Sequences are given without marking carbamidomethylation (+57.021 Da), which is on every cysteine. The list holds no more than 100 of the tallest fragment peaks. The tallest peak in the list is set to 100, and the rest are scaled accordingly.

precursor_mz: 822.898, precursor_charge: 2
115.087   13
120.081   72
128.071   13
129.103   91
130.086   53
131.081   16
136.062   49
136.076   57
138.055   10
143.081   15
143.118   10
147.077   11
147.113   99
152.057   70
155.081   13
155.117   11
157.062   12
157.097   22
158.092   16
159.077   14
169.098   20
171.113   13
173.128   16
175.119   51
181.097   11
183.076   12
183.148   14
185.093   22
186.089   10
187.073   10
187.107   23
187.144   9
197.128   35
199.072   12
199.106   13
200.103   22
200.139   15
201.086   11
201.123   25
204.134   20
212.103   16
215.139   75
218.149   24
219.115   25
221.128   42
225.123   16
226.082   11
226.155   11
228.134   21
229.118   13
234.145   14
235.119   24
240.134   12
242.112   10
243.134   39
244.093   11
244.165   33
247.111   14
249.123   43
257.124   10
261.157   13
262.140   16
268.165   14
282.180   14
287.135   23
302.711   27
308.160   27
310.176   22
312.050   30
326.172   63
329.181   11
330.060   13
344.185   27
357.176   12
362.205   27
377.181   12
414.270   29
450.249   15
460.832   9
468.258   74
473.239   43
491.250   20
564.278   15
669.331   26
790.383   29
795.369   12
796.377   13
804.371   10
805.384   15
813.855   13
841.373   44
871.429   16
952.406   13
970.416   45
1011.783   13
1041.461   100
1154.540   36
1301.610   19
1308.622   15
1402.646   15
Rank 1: EITFLAEGDSNPHSK
Chance of being right: 99%
Competing matches: none
Calculated mass: 1643.7791 Da; Explained intensity: 41%; Backbone bonds with an ion: 10 of 14; Protein: Pumilio domain-containing protein 12 (puf-12, Q09622); Location: 569-583; Measured neutral mass: 1643.781 Da; Residues the ladder does not order: E1-I2, G8-D9, S10-N11, P12-H13
Ions assigned: {"1041.46": "y10+", "147.11": "y1+", "129.10": "y1-H2O+", "215.14": "a2+", "468.26": "y4+", "120.08": "Imm-F", "326.17": "b3-H2O+", "130.09": "y1-NH3+", "970.42": "y9+", "841.37": "y8+", "473.24": "b4-H2O+", "243.13": "b2+", "1154.54": "y11+", "362.21": "int. ITF", "344.19": "b3+", "669.33": "y6+", "491.25": "b4+", "1301.61": "y12+", "225.12": "b2-H2O+", "1402.65": "y13+", "450.25": "y4-H2O+", "234.15": "y2+", "952.41": "y9-H2O+"}

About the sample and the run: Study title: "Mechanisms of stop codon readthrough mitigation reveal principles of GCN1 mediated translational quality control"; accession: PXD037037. Species in the dataset: Caenorhabditis elegans and Homo sapiens. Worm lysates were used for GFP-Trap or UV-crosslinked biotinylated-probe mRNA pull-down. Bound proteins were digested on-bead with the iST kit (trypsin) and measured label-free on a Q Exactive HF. The digesting enzyme was trypsin. The spectra come from Q Exactive HF, and fragmentation was by HCD.